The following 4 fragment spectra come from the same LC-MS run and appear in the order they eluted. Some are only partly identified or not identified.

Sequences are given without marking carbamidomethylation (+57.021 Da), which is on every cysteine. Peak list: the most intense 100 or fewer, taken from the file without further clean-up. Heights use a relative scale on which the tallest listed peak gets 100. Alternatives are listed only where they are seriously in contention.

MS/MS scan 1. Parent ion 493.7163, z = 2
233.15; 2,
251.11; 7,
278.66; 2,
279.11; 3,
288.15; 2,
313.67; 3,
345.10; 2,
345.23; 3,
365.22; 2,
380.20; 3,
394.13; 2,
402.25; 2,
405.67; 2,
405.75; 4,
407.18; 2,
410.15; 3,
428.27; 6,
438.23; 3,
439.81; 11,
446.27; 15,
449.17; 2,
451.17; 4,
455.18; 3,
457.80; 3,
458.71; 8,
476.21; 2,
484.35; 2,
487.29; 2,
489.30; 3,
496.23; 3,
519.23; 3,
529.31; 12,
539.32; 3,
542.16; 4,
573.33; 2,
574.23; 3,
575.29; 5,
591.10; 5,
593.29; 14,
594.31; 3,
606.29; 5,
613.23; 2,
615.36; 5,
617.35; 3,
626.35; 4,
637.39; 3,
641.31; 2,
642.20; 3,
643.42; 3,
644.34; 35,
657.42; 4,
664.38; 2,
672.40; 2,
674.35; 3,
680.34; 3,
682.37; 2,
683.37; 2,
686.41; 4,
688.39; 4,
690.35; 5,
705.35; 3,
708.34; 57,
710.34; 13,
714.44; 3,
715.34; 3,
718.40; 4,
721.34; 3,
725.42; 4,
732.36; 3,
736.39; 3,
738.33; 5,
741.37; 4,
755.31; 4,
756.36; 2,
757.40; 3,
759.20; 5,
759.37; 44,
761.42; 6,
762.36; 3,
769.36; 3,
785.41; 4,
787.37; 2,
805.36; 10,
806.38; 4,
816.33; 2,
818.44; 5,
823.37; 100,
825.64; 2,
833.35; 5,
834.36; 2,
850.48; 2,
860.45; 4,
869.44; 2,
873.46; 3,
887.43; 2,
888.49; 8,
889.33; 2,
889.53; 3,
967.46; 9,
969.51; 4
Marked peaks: 251.11: a2; 288.15: y5-H2O^2; 345.23: y3; 394.13: b3; 428.27: y4-H2O; 446.27: y4; 529.31: y5-CH4SO; 575.29: y5-H2O; 642.20: b5; 644.34: y6-CH4SO; 708.34: y6; 755.31: b6; 759.37: y7-CH4SO; 805.36: y7-H2O; 823.37: y7
Sequence: YDDM(+15.99)TLGR (confidence 0.95)
Modified residues: oxidation on M4
Neutral mass: 985.418 Da
Termini: one end was not made by the enzyme
Stretches of unproven order: G7-R8

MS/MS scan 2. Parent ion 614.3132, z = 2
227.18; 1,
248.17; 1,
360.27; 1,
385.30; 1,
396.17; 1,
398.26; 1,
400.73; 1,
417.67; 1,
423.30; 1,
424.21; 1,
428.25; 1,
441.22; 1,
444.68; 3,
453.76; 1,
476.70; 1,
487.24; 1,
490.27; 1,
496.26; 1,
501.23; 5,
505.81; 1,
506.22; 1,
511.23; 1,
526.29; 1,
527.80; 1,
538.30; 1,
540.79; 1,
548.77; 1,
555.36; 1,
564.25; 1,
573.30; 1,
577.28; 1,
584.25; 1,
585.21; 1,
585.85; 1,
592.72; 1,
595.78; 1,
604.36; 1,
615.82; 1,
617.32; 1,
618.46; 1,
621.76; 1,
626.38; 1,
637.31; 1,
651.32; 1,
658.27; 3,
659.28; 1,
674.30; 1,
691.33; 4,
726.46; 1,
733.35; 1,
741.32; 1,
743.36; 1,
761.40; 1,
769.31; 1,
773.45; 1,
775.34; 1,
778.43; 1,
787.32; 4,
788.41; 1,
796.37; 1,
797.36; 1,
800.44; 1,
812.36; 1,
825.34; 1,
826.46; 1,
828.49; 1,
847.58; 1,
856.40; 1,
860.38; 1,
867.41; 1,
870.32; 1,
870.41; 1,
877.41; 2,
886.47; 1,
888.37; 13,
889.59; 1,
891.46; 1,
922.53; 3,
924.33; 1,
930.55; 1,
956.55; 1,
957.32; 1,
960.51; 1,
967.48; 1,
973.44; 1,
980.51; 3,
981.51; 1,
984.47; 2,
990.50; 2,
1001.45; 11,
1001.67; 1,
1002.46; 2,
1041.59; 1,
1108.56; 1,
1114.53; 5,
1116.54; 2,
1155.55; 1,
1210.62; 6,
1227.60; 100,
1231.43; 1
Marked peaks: 227.18: b2; 423.30: b4-H2O; 441.22: y3; 444.68: y7^2; 501.23: y8^2; 540.79: b9^2; 548.77: y9-H2O^2; 658.27: y5; 659.28: y5+i; 769.31: y6-H2O; 787.32: y6; 888.37: y7; 1001.45: y8; 1002.46: y8+i; 1114.53: y9
Sequence: LLLTECGHRE (confidence 0.99)
Modified residues: only the fixed ones
Neutral mass: 1226.612 Da
Termini: one end was not made by the enzyme
Stretches of unproven order: C6-G7, H8-R9

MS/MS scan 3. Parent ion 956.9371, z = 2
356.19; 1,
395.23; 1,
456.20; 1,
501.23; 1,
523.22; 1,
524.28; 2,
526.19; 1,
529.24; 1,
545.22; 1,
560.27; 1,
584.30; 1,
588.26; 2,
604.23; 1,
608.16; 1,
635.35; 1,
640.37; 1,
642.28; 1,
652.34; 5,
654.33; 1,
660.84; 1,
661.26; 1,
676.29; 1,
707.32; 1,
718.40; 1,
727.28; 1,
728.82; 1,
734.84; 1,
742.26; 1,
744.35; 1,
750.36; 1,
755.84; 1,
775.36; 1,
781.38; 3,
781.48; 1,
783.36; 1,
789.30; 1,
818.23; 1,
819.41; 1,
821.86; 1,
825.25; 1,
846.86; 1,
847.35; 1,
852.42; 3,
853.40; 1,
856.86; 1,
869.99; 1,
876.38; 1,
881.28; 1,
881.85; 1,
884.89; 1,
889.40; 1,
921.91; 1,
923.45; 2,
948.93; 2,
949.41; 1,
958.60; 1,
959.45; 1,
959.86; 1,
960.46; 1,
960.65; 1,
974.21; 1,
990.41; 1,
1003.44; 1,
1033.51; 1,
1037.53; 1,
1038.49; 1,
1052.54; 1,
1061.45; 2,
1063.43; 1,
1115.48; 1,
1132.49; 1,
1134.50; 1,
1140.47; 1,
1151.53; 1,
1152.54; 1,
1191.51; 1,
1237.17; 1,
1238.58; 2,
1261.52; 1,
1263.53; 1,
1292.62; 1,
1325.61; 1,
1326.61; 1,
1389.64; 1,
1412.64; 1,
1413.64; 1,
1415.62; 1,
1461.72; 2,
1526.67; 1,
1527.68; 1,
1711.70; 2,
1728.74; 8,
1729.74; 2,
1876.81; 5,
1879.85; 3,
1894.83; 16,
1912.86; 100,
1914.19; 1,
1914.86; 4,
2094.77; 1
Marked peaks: 395.23: y3; 501.23: b5; 524.28: y4; 560.27: a6; 588.26: b6; 652.34: y5; 781.38: y6; 852.42: y7; 876.38: b9; 923.45: y8; 990.41: b10; 1061.45: b11; 1115.48: b12-NH3; 1132.49: b12; 1134.50: y10-NH3; 1151.53: y10; 1152.54: y10+i; 1238.58: y11; 1261.52: b13; 1325.61: y12; 1326.61: y12+i; 1412.64: y13; 1413.64: y13+i; 1526.67: y14; 1527.68: y14+i; 1711.70: y16-NH3; 1728.74: y16; 1729.74: y16+i; 1912.86: precursor
Sequence: AISDNSSSNNAAQ(+0.98)QEFTK (confidence 0.80); else AISDNSSSNNAAQQ(+0.98)EFTK (confidence 0.05)
The doubt is over which residue is modified.
Neutral mass: 1911.860 Da

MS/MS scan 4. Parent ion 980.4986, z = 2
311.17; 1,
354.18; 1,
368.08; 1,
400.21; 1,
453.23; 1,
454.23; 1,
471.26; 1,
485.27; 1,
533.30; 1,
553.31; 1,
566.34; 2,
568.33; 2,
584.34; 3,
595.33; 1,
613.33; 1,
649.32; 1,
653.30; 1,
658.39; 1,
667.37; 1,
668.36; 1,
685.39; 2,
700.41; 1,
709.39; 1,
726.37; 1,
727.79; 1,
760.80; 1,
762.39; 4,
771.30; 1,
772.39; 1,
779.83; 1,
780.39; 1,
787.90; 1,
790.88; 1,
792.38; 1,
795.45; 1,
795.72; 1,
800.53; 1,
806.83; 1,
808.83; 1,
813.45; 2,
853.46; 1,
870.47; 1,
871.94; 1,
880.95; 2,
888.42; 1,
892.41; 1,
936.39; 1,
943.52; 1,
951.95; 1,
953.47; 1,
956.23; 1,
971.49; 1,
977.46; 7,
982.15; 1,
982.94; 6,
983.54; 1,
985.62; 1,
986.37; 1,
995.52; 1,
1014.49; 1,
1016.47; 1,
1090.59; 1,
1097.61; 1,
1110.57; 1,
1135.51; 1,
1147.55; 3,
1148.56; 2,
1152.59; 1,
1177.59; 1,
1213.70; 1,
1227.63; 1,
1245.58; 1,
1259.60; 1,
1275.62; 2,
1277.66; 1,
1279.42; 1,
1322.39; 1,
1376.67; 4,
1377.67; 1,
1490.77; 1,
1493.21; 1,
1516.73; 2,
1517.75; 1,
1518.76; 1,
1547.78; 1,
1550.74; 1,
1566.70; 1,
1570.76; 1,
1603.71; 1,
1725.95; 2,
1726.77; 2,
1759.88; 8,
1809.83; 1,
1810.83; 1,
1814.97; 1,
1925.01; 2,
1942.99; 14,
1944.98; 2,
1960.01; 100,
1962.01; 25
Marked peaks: 471.26: b5; 566.34: b6-H2O; 584.34: b6; 667.37: b7-H2O; 668.36: b7-NH3; 685.39: b7; 795.45: b8-H2O; 813.45: b8; 853.46: b9-NH3; 870.47: b9; 871.94: y17-NH3^2; 971.49: precursor-H2O^2; 977.46: y9; 983.54: b10; 1097.61: b11; 1147.55: y11; 1148.56: y11+i; 1275.62: y12; 1376.67: y13; 1377.67: y13+i; 1759.88: y17; 1960.01: precursor
Sequence: SLGVNITQGLNTNDSADLK (confidence 0.90)
Modified residues: none
Neutral mass: 1958.983 Da
Termini: one end was not made by the enzyme
Stretches of unproven order: S1-L2, G3-N5, T12-K19

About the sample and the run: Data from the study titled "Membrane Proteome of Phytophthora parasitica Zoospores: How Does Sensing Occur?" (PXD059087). The sample was sourced from Phytophthora nicotianae. Sample details: material: zoospore flagella membrane fraction; time: zoospore stage; medium: V8 liquid medium, then 2% water agar for 7 days, zoospores released in water; extract: membrane-enriched (Mem-PER), SDS-PAGE gel band in-gel tryptic digest. The digesting enzyme was trypsin. The instrument was timsTOF Pro.